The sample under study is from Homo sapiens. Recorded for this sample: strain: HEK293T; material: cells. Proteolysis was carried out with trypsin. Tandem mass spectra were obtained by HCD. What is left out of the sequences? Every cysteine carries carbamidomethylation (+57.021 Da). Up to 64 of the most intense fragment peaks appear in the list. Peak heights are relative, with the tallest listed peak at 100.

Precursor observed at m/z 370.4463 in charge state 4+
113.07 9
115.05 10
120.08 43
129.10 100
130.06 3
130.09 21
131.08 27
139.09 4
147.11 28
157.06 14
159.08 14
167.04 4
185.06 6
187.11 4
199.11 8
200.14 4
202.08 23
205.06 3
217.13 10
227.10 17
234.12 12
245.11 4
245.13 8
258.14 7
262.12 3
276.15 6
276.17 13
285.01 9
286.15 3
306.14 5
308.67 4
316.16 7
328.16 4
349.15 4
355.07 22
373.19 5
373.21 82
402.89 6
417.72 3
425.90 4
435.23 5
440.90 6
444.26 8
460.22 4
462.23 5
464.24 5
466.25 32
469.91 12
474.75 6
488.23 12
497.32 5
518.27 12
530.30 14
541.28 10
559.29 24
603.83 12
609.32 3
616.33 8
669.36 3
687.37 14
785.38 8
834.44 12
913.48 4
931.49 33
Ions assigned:
| m/z | ion |
|---|---|
| 147.11 | y_1 |
| 276.15 | y_2 |
| 373.21 | y_3 |
| 187.11 | y_3^2 |
| 488.23 | y_4 |
| 616.33 | y_5 |
| 308.67 | y_5^2 |
| 687.37 | y_6 |
| 834.44 | y_7 |
| 417.72 | y_7^2 |
| 931.49 | y_8 |
| 466.25 | y_8^2 |
| 530.30 | y_9^2 |
| 603.83 | y_10^2 |
| 402.89 | y_10^3 |
| 440.90 | y_11^3 |
| 469.91 | y_12^3 |
| 159.08 | b_2 |
| 129.10 | y_1-H2O |
| 130.09 | y_1-NH3 |
| 258.14 | y_2-H2O |
| 913.48 | y_8-H2O |
| 131.08 | a_2 |
| 199.11 | int(PE-CO) |
| 200.14 | int(AK) |
| 202.08 | int(SN) |
| 217.13 | int(PF-CO) |
| 227.10 | int(PE) |
| 234.12 | int(NF-CO) |
| 245.13 | int(PF) |
| 262.12 | int(NF) |
| 276.17 | int(FK) |
| 316.16 | int(PFA) |
| 349.15 | int(SNF) |
| 444.26 | int(KPFA) |
| 462.23 | int(FAKD) |
| 559.29 | int(PFAKD) |
| 120.08 | imm F |
Best hit: ASNFKPFAKDPEK 0.99
Modified residues: none
Elemental formula: C68H103N17O20
Theoretical neutral mass: 1477.7565 Da
Matched intensity: 79%
Protein match: G patch domain-containing protein 1 (GPATCH1, Q9BRR8)
Taxon: Homo sapiens
Neutral mass: 1477.756 Da
Order taken from the database: none